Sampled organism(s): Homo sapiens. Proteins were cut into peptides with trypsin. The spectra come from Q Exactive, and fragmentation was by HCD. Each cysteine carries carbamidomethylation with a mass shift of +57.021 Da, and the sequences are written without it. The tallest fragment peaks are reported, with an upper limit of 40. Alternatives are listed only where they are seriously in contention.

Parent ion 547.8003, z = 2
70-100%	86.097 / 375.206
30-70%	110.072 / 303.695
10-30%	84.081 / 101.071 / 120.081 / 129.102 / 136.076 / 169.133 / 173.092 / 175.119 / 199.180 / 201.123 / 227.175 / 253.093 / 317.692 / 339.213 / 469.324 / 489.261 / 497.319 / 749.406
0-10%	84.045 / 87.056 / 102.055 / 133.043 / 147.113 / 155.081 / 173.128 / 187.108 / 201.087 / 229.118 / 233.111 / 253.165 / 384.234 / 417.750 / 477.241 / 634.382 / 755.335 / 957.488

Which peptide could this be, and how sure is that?
LRNLHDLDV, very strong

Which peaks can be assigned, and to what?
y2 +DV = 233.111, b3 +LRN = 384.234, b4 +L = 497.319, b5 +H = 634.382, b5^2 = 317.692, b6 +D = 749.406, b6^2 = 375.206, b8^2 +LD = 489.261, b2-NH3 = 253.165, a4 = 469.324, DL-CO internal = 201.123, DL internal = 229.118, HD internal = 253.093, L/I immonium = 86.097, N immonium = 87.056, H immonium = 110.072

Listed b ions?
b3, b4, b5, b6 and b8.

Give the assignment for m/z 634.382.
The peak at m/z 634.382 is b5: the first 5 residues (LRNLH), charge 1+.

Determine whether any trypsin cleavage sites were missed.
1 skipped, after R2.

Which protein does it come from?
Vasorin (VASN, Q6EMK4), residues 215 to 223.